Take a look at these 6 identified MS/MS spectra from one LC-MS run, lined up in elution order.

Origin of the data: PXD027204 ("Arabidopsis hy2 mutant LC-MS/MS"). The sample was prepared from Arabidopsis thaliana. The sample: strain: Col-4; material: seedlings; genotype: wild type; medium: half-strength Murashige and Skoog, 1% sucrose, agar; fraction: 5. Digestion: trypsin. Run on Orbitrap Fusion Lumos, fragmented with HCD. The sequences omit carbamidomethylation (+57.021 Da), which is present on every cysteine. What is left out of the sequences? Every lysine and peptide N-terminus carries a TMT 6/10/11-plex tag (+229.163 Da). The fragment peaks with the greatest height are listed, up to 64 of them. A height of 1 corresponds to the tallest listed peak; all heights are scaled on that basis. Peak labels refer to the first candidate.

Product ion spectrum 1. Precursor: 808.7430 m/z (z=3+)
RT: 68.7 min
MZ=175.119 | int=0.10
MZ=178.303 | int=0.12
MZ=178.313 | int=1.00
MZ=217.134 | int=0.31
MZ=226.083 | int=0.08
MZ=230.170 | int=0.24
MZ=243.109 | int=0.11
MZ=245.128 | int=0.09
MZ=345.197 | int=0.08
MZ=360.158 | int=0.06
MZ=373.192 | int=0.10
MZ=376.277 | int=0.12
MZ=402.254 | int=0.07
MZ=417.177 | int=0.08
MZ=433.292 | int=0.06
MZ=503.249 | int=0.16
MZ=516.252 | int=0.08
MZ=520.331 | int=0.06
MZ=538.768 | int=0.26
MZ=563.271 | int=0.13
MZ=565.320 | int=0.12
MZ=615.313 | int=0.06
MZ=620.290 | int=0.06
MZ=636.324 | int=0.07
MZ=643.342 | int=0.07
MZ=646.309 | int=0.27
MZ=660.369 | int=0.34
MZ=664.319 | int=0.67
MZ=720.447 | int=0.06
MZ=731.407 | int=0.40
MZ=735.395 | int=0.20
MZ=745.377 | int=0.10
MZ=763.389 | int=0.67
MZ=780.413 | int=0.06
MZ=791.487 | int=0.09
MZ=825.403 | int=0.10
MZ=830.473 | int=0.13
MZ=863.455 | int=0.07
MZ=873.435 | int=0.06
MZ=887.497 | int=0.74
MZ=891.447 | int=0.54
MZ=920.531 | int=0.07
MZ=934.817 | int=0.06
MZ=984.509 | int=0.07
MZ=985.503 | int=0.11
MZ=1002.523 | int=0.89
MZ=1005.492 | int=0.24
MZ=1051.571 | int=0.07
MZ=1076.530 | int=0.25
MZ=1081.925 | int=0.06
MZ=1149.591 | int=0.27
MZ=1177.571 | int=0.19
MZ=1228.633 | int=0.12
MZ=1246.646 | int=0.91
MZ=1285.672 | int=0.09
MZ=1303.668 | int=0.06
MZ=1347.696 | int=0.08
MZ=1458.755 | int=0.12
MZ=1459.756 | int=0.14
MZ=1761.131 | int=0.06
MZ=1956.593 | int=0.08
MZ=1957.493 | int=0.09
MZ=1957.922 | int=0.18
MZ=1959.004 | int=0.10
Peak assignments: {"175.12": "y(1)", "660.37": "y(6)", "731.41": "y(7)", "830.47": "y(8)", "887.50": "y(9)", "1002.52": "y(10)", "1149.59": "y(11)", "1246.65": "y(12)", "1347.70": "y(13)", "345.20": "b(1)", "563.27": "b(3)", "664.32": "b(4)", "763.39": "b(5)", "891.45": "b(6)", "1005.49": "b(7)", "1076.53": "b(8)", "1177.57": "b(9)", "643.34": "y(6)-NH3", "984.51": "y(10)-H2O", "985.50": "y(10)-NH3", "1228.63": "y(12)-H2O", "615.31": "y(12)-NH3²⁺", "646.31": "b(4)-H2O", "745.38": "b(5)-H2O", "873.44": "b(6)-H2O", "636.32": "a(4)", "735.40": "a(5)", "863.46": "a(6)", "217.13": "internal PF-CO", "243.11": "internal QN", "245.13": "internal PF", "360.16": "internal PFN[+0.9840]", "417.18": "internal PFN[+0.9840]G", "230.17": "intact tag"}
Top candidate: DMSTVQNATPFN[+0.9840]GVAPSTTVR selected as M+1, 90%

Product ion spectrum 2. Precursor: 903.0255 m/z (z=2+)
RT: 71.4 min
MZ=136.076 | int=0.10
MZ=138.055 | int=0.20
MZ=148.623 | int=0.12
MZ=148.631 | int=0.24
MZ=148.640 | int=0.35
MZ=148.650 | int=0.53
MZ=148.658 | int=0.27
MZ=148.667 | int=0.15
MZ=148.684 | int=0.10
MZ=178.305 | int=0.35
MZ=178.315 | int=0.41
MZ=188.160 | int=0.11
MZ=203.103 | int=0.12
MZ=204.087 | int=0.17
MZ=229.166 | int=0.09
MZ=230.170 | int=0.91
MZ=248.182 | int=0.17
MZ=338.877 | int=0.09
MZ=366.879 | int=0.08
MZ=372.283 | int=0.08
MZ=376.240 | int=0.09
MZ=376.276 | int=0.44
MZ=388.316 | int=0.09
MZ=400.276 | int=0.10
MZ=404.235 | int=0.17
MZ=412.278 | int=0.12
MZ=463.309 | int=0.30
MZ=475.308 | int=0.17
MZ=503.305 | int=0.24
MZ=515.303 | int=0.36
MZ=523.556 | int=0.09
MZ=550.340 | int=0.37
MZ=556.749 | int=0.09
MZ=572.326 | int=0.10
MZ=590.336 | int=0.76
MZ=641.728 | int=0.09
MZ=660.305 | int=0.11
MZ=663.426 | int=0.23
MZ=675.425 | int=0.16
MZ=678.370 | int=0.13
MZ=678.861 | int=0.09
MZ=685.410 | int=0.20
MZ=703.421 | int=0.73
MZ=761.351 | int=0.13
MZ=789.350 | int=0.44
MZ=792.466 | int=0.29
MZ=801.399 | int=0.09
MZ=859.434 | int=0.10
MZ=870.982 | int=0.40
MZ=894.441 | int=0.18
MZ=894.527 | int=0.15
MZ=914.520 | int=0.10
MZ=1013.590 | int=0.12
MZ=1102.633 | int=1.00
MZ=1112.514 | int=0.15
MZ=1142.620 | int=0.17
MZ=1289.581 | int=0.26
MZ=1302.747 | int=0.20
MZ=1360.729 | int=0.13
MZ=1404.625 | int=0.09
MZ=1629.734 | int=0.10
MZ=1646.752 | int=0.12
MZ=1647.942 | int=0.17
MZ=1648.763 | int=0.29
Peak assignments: {"376.28": "y(1)", "463.31": "y(2)", "550.34": "y(3)", "663.43": "y(4)", "792.47": "y(5)", "1102.63": "y(8)", "1302.75": "y(10)", "404.24": "b(2)", "503.31": "b(3)", "590.34": "b(4)", "703.42": "b(5)", "914.52": "b(7)", "1013.59": "b(8)", "1142.62": "b(9)", "572.33": "b(4)-H2O", "685.41": "b(5)-H2O", "376.24": "a(2)", "475.31": "a(3)", "675.43": "a(5)", "230.17": "intact tag"}
Top candidate: SSVSLPNVEISSK, 99%

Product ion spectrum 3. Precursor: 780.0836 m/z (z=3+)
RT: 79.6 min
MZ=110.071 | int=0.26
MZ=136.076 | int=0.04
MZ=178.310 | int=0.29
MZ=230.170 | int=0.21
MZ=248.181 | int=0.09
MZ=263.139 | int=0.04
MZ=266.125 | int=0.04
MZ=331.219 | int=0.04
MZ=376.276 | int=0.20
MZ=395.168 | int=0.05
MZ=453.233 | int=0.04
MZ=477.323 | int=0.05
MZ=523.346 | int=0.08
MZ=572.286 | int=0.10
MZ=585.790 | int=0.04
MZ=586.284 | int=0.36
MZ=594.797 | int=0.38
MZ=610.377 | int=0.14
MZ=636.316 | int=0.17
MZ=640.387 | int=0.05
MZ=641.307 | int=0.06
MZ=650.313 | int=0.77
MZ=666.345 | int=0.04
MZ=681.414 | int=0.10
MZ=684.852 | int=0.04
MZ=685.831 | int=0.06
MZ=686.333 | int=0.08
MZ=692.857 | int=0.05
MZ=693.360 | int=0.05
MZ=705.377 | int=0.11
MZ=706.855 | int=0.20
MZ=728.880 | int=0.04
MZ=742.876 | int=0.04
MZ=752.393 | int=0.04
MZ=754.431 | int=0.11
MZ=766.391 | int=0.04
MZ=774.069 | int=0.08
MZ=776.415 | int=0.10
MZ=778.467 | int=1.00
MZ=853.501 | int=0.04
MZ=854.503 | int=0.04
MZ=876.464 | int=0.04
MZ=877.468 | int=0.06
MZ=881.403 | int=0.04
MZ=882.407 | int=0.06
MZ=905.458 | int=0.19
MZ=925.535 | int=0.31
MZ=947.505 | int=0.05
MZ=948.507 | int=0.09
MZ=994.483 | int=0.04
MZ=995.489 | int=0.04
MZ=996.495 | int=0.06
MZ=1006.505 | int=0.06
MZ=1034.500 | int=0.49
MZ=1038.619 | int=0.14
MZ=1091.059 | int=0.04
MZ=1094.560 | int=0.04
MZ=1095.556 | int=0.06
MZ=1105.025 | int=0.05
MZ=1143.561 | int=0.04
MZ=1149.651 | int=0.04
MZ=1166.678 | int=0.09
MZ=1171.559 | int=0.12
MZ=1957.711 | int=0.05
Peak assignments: {"376.28": "y(1)", "523.35": "y(2)", "610.38": "y(3)", "681.41": "y(4)", "778.47": "y(5)", "925.54": "y(6)", "1038.62": "y(7)", "1166.68": "y(8)", "331.22": "b(1)", "705.38": "b(5)", "776.42": "b(6)", "905.46": "b(7)", "1034.50": "b(8)", "1171.56": "b(9)", "586.28": "b(9)²⁺", "650.31": "b(10)²⁺", "706.86": "b(11)²⁺", "1149.65": "y(8)-NH3", "641.31": "b(10)-H2O²⁺", "877.47": "a(7)", "1006.51": "a(8)", "1143.56": "a(9)", "774.07": "parent-NH3³⁺", "266.13": "internal HQ", "395.17": "internal EHQ", "110.07": "imm H", "136.08": "imm Y", "230.17": "intact tag"}
Top candidate: TGPGYAEEHQLFPASFK selected as M+1, 99%

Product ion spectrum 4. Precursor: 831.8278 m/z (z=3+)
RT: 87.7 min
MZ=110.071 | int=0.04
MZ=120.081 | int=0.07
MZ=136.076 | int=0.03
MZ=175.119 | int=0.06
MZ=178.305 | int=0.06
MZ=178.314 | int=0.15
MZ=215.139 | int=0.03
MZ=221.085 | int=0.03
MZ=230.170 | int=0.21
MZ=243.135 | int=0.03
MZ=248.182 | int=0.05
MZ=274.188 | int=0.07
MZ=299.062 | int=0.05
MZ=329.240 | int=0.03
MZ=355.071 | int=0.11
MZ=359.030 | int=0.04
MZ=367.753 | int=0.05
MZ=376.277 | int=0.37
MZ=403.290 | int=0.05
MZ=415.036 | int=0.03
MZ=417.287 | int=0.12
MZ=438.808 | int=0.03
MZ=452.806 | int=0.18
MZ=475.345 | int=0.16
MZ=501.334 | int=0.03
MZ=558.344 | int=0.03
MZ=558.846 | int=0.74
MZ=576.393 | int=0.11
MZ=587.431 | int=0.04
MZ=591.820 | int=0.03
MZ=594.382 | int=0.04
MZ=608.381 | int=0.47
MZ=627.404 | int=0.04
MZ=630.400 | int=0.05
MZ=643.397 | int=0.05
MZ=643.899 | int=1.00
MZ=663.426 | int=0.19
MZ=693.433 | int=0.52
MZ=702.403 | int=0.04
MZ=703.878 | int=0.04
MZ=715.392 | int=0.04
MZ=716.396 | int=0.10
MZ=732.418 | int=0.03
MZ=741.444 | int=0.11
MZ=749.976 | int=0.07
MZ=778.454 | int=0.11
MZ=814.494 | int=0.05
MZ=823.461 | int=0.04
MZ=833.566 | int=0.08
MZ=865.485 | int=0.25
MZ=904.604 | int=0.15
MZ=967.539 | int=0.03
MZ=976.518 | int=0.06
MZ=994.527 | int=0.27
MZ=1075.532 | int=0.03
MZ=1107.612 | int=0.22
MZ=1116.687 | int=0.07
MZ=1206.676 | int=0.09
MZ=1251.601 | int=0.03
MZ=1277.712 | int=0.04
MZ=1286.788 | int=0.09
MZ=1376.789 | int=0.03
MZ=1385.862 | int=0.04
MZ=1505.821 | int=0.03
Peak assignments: {"376.28": "y(1)", "475.35": "y(2)", "576.39": "y(3)", "663.43": "y(4)", "778.45": "y(5)", "865.49": "y(6)", "994.53": "y(7)", "1107.61": "y(8)", "1206.68": "y(9)", "1277.71": "y(10)", "1376.79": "y(11)", "587.43": "b(1)", "367.75": "b(2)²⁺", "833.57": "b(3)", "417.29": "b(3)²⁺", "904.60": "b(4)", "452.81": "b(4)²⁺", "501.33": "b(5)²⁺", "1116.69": "b(6)", "558.85": "b(6)²⁺", "608.38": "b(7)²⁺", "1286.79": "b(8)", "643.90": "b(8)²⁺", "1385.86": "b(9)", "693.43": "b(9)²⁺", "749.98": "b(10)²⁺", "814.49": "b(11)²⁺", "976.52": "y(7)-H2O", "215.14": "internal LE-CO", "243.14": "internal LE", "120.08": "imm F", "230.17": "intact tag"}
Top candidate: KFVAPDVAVLESDSTVK selected as M+1, 99%

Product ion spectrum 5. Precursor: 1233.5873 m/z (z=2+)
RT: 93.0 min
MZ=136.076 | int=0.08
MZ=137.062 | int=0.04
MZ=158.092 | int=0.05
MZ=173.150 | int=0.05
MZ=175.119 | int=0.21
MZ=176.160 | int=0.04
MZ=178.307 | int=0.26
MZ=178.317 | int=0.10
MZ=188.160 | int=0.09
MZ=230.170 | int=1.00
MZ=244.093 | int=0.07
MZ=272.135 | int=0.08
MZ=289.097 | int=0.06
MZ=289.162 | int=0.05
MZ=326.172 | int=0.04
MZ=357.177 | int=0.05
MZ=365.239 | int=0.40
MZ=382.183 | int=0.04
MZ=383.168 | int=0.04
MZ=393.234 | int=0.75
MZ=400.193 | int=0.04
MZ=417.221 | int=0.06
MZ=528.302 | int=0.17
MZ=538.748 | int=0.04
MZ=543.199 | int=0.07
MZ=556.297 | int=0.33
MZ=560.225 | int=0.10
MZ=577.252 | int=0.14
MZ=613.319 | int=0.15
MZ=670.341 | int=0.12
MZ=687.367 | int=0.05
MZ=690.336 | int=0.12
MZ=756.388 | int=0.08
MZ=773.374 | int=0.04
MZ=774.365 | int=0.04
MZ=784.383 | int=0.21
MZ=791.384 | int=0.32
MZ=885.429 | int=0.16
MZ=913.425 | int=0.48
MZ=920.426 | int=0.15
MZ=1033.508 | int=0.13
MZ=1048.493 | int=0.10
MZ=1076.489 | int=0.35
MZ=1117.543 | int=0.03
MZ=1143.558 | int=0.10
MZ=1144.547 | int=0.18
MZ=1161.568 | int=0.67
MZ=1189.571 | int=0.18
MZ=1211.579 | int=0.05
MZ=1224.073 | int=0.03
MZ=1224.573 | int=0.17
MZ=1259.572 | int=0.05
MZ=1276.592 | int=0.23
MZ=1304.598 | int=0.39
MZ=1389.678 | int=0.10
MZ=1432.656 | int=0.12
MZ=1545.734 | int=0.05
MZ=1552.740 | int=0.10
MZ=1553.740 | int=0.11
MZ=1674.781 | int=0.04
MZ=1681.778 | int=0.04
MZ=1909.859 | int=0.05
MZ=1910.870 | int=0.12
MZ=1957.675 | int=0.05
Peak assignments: {"175.12": "y(1)", "289.16": "y(2)", "417.22": "y(3)", "577.25": "y(4)", "690.34": "y(5)", "791.38": "y(6)", "920.43": "y(7)", "1033.51": "y(8)", "1161.57": "y(9)", "1276.59": "y(10)", "1389.68": "y(11)", "1552.74": "y(12)", "1681.78": "y(13)", "1909.86": "y(16)", "393.23": "b(1)", "556.30": "b(2)", "613.32": "b(3)", "670.34": "b(4)", "784.38": "b(5)", "913.43": "b(6)", "1076.49": "b(7)", "1189.57": "b(8)", "1304.60": "b(9)", "1432.66": "b(10)", "1545.73": "b(11)", "1674.78": "b(12)", "158.09": "y(1)-NH3", "272.14": "y(2)-NH3", "400.19": "y(3)-NH3", "560.23": "y(4)-NH3", "773.37": "y(6)-H2O", "1143.56": "y(9)-H2O", "1144.55": "y(9)-NH3", "1259.57": "y(10)-NH3", "365.24": "a(1)", "528.30": "a(2)", "756.39": "a(5)", "885.43": "a(6)", "1048.49": "a(7)", "1224.07": "parent-H2O²⁺", "1224.57": "parent-NH3²⁺", "244.09": "internal NE", "289.10": "internal CQ", "357.18": "internal IDQ", "136.08": "imm Y", "230.17": "intact tag", "1553.74": "y(12)+i", "1910.87": "y(16)+i"}
Top candidate: YYGGNEYIDQLETLCQNR selected as M+1, 99%

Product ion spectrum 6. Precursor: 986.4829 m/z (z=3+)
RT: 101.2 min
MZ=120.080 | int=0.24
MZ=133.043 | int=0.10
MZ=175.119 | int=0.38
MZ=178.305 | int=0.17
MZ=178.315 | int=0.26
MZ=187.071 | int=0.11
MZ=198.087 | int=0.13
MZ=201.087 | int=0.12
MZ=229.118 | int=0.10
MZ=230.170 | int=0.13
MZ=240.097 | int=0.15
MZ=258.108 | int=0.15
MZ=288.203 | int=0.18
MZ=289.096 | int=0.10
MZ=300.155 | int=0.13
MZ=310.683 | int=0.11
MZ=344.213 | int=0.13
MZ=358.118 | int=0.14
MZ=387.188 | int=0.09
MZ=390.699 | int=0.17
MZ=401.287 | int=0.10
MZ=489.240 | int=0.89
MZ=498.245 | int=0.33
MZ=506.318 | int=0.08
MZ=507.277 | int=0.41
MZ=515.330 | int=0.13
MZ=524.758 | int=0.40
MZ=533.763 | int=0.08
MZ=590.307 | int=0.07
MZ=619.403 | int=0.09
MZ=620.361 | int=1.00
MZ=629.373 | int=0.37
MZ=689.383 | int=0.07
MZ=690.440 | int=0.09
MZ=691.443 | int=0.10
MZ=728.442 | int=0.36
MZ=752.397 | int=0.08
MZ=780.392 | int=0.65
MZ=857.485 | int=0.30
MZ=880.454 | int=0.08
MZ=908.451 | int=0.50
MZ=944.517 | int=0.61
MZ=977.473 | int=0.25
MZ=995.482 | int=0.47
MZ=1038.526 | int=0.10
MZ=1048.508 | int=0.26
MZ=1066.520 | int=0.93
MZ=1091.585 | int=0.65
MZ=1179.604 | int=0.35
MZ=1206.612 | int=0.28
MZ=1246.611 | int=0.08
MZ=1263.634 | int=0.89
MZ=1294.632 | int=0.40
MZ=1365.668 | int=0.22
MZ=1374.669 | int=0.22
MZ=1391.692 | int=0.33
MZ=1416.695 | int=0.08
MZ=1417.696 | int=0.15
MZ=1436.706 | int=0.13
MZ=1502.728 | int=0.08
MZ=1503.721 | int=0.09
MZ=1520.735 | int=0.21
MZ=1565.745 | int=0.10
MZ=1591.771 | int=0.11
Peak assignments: {"175.12": "y(1)", "288.20": "y(2)", "401.29": "y(3)", "515.33": "y(4)", "629.37": "y(5)", "728.44": "y(6)", "857.49": "y(7)", "944.52": "y(8)", "1091.59": "y(9)", "1206.61": "y(10)", "1263.63": "y(11)", "1391.69": "y(12)", "1520.74": "y(13)", "1591.77": "y(14)", "344.21": "b(1)", "507.28": "b(2)", "620.36": "b(3)", "780.39": "b(4)", "908.45": "b(5)", "995.48": "b(6)", "1066.52": "b(7)", "1179.60": "b(8)", "1294.63": "b(9)", "1365.67": "b(10)", "1436.71": "b(11)", "1565.75": "b(12)", "1246.61": "y(11)-NH3", "1374.67": "y(12)-NH3", "1502.73": "y(13)-H2O", "1503.72": "y(13)-NH3", "977.47": "b(6)-H2O", "1048.51": "b(7)-H2O", "752.40": "a(4)", "880.45": "a(5)", "1038.53": "a(7)", "187.07": "internal DA", "201.09": "internal AE", "229.12": "internal ID", "240.10": "internal EQ-H2O", "258.11": "internal EQ", "289.10": "internal CQ", "300.16": "internal AID", "387.19": "internal SAID", "120.08": "imm F", "133.04": "imm C(cam)", "230.17": "intact tag"}
Top candidate: NYLCQSAIDAAEQGDFSEVNNLIR selected as M+1, 99%